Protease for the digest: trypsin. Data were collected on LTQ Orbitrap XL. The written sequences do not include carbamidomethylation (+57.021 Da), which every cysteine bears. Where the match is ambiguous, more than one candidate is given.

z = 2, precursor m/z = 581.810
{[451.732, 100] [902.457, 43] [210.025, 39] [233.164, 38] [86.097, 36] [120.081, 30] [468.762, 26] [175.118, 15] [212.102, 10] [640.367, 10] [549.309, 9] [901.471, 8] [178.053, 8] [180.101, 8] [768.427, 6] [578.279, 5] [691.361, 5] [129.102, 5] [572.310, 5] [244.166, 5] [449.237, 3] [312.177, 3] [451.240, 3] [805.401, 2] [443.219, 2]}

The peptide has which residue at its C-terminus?
That is arginine (R).

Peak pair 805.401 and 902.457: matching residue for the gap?
The residue mass of proline (P) is 97.053, which matches the gap of 97.056.

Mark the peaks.
86.10	Imm-L/I
120.08	Imm-F
175.12	y1
212.10	int PN
233.16	a2
312.18	y2
443.22	y7-NH3++
449.24	y3
451.73	y7++
578.28	y4
691.36	y5
805.40	y6
902.46	y7

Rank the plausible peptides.
FLPNLQ(+0.98)HHR
Match probability: 99%
Next best: none in contention

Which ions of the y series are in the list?
y1, y2, y3, y4, y5, y6 and y7.

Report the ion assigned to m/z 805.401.
Identity of m/z 805.401: y6 - the last 6 residues (NLQHHR), charge 1+.